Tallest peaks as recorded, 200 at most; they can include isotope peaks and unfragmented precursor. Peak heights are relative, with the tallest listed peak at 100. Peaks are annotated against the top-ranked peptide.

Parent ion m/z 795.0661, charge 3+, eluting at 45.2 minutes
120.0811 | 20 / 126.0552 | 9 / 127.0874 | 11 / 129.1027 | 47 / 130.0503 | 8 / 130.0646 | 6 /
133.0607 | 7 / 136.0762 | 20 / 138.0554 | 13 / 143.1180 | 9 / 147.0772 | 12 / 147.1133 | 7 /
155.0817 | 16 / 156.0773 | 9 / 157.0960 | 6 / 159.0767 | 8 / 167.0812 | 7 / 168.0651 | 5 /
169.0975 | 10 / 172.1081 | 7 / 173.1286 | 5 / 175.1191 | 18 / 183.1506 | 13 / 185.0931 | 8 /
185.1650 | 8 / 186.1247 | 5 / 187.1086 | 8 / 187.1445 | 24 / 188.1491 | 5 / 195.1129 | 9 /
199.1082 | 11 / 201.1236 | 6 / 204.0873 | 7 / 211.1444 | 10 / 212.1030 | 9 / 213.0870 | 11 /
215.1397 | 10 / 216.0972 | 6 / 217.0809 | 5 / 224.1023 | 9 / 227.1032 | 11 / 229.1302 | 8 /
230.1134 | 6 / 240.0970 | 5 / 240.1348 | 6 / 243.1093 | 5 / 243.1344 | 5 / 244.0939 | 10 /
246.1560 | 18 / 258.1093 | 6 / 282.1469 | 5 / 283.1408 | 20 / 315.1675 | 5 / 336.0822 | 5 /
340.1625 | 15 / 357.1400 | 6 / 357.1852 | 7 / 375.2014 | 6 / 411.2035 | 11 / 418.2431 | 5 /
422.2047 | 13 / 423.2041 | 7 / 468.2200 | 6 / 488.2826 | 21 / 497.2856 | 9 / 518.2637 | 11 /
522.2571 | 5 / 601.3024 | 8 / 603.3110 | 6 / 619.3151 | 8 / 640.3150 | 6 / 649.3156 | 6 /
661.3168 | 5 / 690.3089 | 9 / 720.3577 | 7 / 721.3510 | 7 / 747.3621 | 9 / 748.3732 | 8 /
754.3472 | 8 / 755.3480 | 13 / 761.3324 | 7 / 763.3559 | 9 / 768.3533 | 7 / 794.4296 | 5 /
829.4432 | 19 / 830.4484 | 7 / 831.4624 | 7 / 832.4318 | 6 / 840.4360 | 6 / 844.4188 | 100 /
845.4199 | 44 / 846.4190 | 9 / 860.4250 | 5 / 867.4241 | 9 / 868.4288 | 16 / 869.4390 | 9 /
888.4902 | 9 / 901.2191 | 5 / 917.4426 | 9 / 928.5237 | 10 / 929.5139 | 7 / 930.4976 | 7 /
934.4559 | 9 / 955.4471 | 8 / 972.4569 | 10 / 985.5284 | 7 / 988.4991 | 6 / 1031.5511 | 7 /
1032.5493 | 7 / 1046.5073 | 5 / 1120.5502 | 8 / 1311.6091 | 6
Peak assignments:
175.1191  y1+ +R
246.1560  y2+ +A
375.2014  y3+ +E
488.2826  y4+ +I
603.3110  y5+ +D
747.3621  y7+ +GS
844.4188  y8+ +P
972.4569  y9+ +Q
1311.6091  y13+
763.3559  b8+
860.4250  b9+ +P
229.1302  y2-NH3+
357.1852  y3-H2O+
955.4471  y9-NH3+
917.4426  y18-NH3++
224.1023  b3-H2O+
212.1030  int. GPG
282.1469  int. SPP
283.1408  int. PGQ
340.1625  int. GPGQ
357.1400  int. PGSD
518.2637  int. PPPPE
522.2571  int. PPPET
845.4199  y8+ isotope
846.4190  y8+ 2nd isotope
Peptide: GSPPPPETPIVGPGQQPGSDIEAR
Estimated confidence: very likely, 90%
Modified residues: none
Backbone bonds with an ion: 11 of 23
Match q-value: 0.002
Neutral mass: 2382.176 Da
Residues whose order the peaks leave open: G1-T8, I10-V11, G12-Q15, G18-S19

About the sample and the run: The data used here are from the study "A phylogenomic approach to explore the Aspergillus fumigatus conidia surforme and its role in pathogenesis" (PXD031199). Trypsin shaving of the conidial surface of four Aspergillus species (A. fumigatus, A. fischeri, A. oerlinghausenensis, A. lentulus) in resting and swollen (4 h germinated) conidia. The aim is to find surface proteins unique to A. fumigatus. Three biological replicates per species. Conditions of this sample: material: conidial surface peptides (trypsin shaving); medium: potato dextrose agar. The enzyme used for digestion was trypsin. The mass spectrometer was Q Exactive HF.